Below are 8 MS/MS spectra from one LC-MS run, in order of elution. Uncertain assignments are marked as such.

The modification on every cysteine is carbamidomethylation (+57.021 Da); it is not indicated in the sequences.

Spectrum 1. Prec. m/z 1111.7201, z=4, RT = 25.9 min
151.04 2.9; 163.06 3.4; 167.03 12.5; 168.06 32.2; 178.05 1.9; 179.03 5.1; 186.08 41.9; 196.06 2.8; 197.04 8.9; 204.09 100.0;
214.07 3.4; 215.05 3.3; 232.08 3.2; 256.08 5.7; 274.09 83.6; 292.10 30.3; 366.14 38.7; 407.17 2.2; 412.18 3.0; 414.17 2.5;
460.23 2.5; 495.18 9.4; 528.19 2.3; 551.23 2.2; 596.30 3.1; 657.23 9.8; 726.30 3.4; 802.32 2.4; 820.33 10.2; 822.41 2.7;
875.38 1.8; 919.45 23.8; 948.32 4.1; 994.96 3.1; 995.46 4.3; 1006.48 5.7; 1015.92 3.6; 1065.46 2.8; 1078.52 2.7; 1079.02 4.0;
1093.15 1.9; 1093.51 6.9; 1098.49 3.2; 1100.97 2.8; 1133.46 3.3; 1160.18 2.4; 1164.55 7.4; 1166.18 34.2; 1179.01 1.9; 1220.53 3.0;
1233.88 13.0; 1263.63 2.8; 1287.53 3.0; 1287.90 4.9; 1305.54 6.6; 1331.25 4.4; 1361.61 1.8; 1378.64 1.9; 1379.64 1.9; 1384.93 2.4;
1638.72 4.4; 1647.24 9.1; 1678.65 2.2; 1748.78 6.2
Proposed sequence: EFHHGPDPTDTAPGEQAQDVASSPPESSFQK with O-linked sugar of composition HexNAc2Hex1NeuAc2 (+1150.402 Da) (unlocalised), probability 90%
Observed mass: 4442.851 Da
Peak identities:
* 168.06 = oxonium HexNAc-2H2O
* 186.08 = oxonium HexNAc-H2O
* 204.09 = oxonium HexNAc
* 274.09 = oxonium NeuAc-H2O
* 292.10 = oxonium NeuAc
* 366.14 = oxonium HexHexNAc
* 407.17 = int HGPD
* 412.18 = int PGEQ
* 414.17 = b3
* 460.23 = y8++
* 551.23 = b4
* 596.30 = y5
* 657.23 = oxonium HexHexNAcNeuAc
* 802.32 = b7-H2O
* 820.33 = b7
* 919.45 = y8
* 994.96 = y19++
* 995.46 = y19++ isotope
* 1006.48 = y9
* 1015.92 = b19++
* 1065.46 = b20++
* 1093.51 = y10
* 1098.49 = Y0+++
* 1100.97 = b21++
* 1133.46 = b10
* 1164.55 = y11
* 1166.18 = Y1+++
* 1179.01 = b23-H2O++
* 1263.63 = y12
* 1287.53 = b12-H2O
* 1305.54 = b12
* 1361.61 = y13-NH3
* 1378.64 = y13
* 1379.64 = y13 isotope
* 1647.24 = Y0++
* 1748.78 = Y1++

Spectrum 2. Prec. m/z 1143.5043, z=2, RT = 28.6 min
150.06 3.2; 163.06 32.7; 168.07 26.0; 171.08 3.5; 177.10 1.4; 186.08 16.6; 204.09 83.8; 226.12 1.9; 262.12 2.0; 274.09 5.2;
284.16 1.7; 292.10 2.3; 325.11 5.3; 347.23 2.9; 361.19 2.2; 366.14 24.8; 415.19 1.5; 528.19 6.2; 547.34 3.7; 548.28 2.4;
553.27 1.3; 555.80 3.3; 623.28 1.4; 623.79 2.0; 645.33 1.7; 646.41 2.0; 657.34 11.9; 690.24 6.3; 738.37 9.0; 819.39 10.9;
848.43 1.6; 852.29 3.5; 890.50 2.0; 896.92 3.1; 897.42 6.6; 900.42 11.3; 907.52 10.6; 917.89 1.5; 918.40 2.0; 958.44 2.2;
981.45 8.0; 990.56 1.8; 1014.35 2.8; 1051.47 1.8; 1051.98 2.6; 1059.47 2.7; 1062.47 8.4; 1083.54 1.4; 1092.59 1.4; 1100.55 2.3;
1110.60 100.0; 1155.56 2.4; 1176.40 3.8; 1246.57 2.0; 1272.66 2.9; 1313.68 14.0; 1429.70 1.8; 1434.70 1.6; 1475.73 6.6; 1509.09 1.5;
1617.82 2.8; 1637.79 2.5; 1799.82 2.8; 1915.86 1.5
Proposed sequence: FNVSLTVK, glycosylated (about 1378 Da of glycan, composition uncertain), probability 90%
Observed mass: 2284.994 Da
Peak identities:
* 168.07 = oxonium HexNAc-2H2O
* 186.08 = oxonium HexNAc-H2O
* 204.09 = oxonium HexNAc
* 262.12 = b2
* 347.23 = y3
* 361.19 = b3
* 366.14 = oxonium HexHexNAc
* 528.19 = oxonium Hex2HexNAc
* 547.34 = y5
* 555.80 = Y1++
* 645.33 = b6-NH3
* 646.41 = y6
* 657.34 = Y2++
* 738.37 = Y3++
* 819.39 = Y4++
* 900.42 = Y5++
* 907.52 = Y0
* 1110.60 = Y1
* 1313.68 = Y2
* 1475.73 = Y3
* 1637.79 = Y4
* 1799.82 = Y5

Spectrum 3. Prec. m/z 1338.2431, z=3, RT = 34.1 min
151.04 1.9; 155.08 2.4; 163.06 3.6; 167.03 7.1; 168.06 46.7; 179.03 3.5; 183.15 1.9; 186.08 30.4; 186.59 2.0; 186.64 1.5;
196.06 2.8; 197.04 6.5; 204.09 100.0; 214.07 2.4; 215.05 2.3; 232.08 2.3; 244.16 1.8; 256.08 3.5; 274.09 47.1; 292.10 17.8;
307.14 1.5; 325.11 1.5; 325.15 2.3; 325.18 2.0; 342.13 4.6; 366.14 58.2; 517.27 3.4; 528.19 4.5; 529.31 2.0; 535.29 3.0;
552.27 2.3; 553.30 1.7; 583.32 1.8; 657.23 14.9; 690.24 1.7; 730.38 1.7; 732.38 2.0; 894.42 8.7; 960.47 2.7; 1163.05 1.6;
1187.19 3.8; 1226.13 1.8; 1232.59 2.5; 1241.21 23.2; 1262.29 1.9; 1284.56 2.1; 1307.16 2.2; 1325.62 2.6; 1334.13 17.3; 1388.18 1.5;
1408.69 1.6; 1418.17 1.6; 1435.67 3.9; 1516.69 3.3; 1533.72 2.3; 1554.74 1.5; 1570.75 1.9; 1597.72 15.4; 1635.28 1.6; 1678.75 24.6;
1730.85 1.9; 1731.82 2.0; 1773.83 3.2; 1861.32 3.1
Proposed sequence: GPSTPLPEDPNWNVTEFHTTPK, glycosylated (about 1549 Da of glycan, composition uncertain), probability 90%
Observed mass: 4011.707 Da
Peak identities:
* 155.08 = b2
* 168.06 = oxonium HexNAc-2H2O
* 186.08 = oxonium HexNAc-H2O
* 204.09 = oxonium HexNAc
* 244.16 = y2
* 274.09 = oxonium NeuAc-H2O
* 292.10 = oxonium NeuAc
* 325.15 = b4-H2O
* 342.13 = int PED
* 366.14 = oxonium HexHexNAc
* 528.19 = oxonium Hex2HexNAc
* 535.29 = b6-H2O
* 552.27 = int PLPED
* 553.30 = b6
* 583.32 = y5
* 657.23 = oxonium HexHexNAcNeuAc
* 730.38 = y6
* 894.42 = b9
* 960.47 = y8
* 1232.59 = Y0++
* 1334.13 = Y1++
* 1435.67 = Y2++
* 1516.69 = Y3++
* 1570.75 = y13
* 1597.72 = Y4++
* 1678.75 = Y5++

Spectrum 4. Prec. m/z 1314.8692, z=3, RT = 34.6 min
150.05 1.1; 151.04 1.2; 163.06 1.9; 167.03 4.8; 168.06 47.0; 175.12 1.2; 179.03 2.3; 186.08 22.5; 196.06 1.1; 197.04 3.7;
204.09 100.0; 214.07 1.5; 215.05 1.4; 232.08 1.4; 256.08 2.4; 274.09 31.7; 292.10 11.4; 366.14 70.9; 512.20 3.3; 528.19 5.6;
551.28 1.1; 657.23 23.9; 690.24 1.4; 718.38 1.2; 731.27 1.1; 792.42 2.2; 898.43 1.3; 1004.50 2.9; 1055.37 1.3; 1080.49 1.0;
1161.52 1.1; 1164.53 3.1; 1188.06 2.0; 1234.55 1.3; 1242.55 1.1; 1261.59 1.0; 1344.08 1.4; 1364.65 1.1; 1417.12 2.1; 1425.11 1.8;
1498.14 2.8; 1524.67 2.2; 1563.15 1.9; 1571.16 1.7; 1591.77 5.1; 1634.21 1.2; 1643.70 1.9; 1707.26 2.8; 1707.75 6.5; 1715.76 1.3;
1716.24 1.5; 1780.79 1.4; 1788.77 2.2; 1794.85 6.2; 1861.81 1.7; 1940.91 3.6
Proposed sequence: N[Glycan:HexNAc4Hex5Fuc1NeuAc2]LTVCPDGALFEQK, probability 90%
Observed mass: 3941.586 Da
Residues whose order the peaks leave open: N1-L2, T3-V4, P6-D7, G8-L10, F11-K14
Peak identities:
* 168.06 = oxonium HexNAc-2H2O
* 186.08 = oxonium HexNAc-H2O
* 204.09 = oxonium HexNAc
* 274.09 = oxonium NeuAc-H2O
* 292.10 = oxonium NeuAc
* 366.14 = oxonium HexHexNAc
* 512.20 = oxonium HexHexNAcFuc
* 528.19 = oxonium Hex2HexNAc
* 551.28 = y4
* 657.23 = oxonium HexHexNAcNeuAc
* 718.38 = y6-NH3
* 792.42 = y7
* 1004.50 = y9
* 1080.49 = Y3++
* 1161.52 = Y4++
* 1164.53 = y10
* 1242.55 = Y5++
* 1364.65 = y12
* 1591.77 = Y0
* 1794.85 = Y1
* 1940.91 = Y1+Fuc

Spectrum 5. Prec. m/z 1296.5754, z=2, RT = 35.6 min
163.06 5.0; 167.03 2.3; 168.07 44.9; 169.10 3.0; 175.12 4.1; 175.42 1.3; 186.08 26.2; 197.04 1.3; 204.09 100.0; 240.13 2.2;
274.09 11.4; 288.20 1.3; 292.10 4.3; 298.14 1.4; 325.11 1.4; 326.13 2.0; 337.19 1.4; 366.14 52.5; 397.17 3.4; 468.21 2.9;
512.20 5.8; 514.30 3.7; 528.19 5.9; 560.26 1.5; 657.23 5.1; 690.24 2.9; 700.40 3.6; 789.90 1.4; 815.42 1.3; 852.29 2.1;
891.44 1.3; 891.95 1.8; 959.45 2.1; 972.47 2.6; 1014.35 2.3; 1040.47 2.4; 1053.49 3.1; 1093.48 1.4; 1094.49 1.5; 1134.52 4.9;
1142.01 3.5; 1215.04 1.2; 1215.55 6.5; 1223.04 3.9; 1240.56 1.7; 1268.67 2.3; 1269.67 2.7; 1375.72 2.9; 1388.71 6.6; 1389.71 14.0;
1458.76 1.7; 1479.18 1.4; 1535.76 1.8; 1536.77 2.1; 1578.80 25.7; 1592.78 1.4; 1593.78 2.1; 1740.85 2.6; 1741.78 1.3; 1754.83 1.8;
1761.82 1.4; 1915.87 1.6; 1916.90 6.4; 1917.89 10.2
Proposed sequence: FNVSLDSVPELR with an N-glycan of about 1216 Da, composition not settled, probability 90%
Observed mass: 2591.136 Da
Peak identities:
* 168.07 = oxonium HexNAc-2H2O
* 175.12 = y1
* 186.08 = oxonium HexNAc-H2O
* 204.09 = oxonium HexNAc
* 288.20 = y2
* 366.14 = oxonium HexHexNAc
* 514.30 = y4
* 528.19 = oxonium Hex2HexNAc
* 700.40 = y6
* 789.90 = Y1++
* 815.42 = y7
* 891.44 = Y2++
* 891.95 = Y2++ isotope
* 972.47 = Y3++
* 1053.49 = Y4++
* 1134.52 = Y5++
* 1375.72 = Y0
* 1578.80 = Y1

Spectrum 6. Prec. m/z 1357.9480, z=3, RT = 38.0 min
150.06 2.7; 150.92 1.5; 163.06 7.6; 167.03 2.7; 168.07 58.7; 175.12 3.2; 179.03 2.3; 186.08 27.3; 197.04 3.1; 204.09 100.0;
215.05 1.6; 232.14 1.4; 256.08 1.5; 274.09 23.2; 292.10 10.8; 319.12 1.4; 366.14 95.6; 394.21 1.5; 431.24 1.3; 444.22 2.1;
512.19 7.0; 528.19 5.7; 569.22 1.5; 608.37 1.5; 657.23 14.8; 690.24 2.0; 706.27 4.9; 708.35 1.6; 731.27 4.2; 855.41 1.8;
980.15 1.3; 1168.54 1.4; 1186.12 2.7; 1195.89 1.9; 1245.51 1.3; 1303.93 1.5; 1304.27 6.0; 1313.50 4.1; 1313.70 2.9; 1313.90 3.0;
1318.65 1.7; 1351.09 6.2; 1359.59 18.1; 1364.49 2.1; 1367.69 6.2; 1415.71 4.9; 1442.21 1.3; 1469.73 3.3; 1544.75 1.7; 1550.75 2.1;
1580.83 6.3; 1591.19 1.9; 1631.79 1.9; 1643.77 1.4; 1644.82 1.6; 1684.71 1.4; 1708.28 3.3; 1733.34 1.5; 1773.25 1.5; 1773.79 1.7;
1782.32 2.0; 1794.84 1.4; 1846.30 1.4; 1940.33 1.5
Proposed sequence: no peptide assigned
Observed mass: 4070.822 Da

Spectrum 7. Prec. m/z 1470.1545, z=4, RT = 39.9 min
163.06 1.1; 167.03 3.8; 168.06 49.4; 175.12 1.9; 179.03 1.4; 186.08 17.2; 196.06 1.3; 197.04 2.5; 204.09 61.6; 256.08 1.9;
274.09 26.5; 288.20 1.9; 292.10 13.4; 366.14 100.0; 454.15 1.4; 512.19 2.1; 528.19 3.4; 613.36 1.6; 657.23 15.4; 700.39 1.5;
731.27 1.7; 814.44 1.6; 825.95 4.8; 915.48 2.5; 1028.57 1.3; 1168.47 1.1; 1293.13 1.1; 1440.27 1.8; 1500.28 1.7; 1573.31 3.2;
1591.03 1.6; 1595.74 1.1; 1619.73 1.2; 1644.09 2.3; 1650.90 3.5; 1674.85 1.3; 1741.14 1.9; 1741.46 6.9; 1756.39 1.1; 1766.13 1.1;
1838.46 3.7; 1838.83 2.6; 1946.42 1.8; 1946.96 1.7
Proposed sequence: RSN[Glycan:HexNAc6Hex7Fuc1NeuAc2]YTPITNVPPEVTVLTNSPVELR, probability 90%
Observed mass: 5876.589 Da
Residues whose order the peaks leave open: R1-V10, P11-V16, P21-E23
Peak identities:
* 168.06 = oxonium HexNAc-2H2O
* 175.12 = y1
* 186.08 = oxonium HexNAc-H2O
* 204.09 = oxonium HexNAc
* 274.09 = oxonium NeuAc-H2O
* 288.20 = y2
* 292.10 = oxonium NeuAc
* 366.14 = oxonium HexHexNAc
* 512.19 = oxonium HexHexNAcFuc
* 528.19 = oxonium Hex2HexNAc
* 613.36 = y5
* 657.23 = oxonium HexHexNAcNeuAc
* 700.39 = y6
* 814.44 = y7
* 825.95 = y15++
* 915.48 = y8
* 1028.57 = y9
* 1500.28 = Y1++
* 1573.31 = Y1+Fuc++
* 1650.90 = y15
* 1674.85 = Y2+Fuc++

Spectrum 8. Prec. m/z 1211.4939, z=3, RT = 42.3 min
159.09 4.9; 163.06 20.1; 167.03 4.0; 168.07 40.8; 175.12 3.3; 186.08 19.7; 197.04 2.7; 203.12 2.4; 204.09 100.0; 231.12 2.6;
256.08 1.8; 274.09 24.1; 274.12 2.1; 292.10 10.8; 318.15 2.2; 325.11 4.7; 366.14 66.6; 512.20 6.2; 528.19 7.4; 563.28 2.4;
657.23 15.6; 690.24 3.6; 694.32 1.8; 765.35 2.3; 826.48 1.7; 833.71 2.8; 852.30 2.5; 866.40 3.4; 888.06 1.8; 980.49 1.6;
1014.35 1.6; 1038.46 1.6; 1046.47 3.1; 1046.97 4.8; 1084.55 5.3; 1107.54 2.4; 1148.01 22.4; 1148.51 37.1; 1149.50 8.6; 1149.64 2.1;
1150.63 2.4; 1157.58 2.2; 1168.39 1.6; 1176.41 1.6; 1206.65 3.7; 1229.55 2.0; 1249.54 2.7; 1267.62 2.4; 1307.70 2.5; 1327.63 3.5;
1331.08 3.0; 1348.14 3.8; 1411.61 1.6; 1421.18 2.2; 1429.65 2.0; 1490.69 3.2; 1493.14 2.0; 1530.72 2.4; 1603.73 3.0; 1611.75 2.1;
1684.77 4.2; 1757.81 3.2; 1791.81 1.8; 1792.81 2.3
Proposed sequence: VMSWWDYGYQITAMANR carrying about 1541 Da of N-glycan of unsettled composition, probability 90%
Observed mass: 3631.460 Da
Peak identities:
* 159.09 = imm W
* 168.07 = oxonium HexNAc-2H2O
* 175.12 = y1
* 186.08 = oxonium HexNAc-H2O
* 203.12 = a2
* 204.09 = oxonium HexNAc
* 231.12 = b2
* 274.12 = int SW
* 318.15 = b3
* 366.14 = oxonium HexHexNAc
* 528.19 = oxonium Hex2HexNAc
* 1046.47 = Y0++
* 1046.97 = Y0++ isotope
* 1107.54 = y10-NH3
* 1148.01 = Y1++
* 1148.51 = Y1++ isotope
* 1249.54 = Y2++
* 1411.61 = b11-H2O
* 1429.65 = b11
* 1757.81 = y14-NH3

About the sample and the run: Proteins were cut into peptides with trypsin. The fragments were produced by HCD.